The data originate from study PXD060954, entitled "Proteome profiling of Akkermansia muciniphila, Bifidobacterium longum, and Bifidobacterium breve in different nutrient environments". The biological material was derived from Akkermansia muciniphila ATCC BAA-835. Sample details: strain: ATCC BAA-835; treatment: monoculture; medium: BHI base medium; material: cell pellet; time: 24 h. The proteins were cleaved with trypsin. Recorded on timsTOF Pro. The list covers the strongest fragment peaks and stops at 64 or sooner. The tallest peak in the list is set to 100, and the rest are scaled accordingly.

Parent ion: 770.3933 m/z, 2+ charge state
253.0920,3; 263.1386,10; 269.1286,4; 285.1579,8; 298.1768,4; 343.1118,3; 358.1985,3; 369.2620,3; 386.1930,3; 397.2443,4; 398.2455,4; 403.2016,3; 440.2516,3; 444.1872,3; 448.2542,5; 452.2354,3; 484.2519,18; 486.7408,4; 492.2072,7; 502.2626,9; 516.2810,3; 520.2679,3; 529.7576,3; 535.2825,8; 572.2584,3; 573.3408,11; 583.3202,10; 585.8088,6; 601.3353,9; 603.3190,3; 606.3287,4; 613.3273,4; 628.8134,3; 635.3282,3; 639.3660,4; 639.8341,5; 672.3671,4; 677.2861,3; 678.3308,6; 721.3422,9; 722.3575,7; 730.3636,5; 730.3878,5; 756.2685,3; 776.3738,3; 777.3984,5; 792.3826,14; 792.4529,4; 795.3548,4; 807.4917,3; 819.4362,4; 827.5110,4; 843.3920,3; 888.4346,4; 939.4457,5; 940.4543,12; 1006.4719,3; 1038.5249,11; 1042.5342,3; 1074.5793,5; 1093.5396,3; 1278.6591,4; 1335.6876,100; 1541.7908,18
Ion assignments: {"y13": 1335.6876, "b5-H2O": 484.2519, "y8": 792.3826, "y10": 1038.5249, "a6": 573.3408, "y2": 263.1386, "b6-H2O": 583.3202, "b6": 601.3353, "b5": 502.2626, "y7": 721.3422, "y5": 535.2825, "b7-H2O": 730.3878, "y9": 939.4457, "y4": 448.2542, "PTV internal": 298.1768, "y6": 606.3287, "PTVV internal": 397.2443, "b8": 819.4362, "b4": 403.2016}
Peptide call: GFPTVVFADASGKPF
Est. probability: 0.99
Mods: none
Molecular formula: C74H106N16O20
Calculated monoisotopic mass: 1538.7769 Da
Matched intensity: 55%
Bonds covered: 10 of 14
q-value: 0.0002
Protein: Thioredoxin domain (Amuc_0147, B2ULU7)
Position in protein: 107-121
Termini: one end was not made by the enzyme
Residues the ladder does not order: G1-F2, P3-T4, G12-K13, P14-F15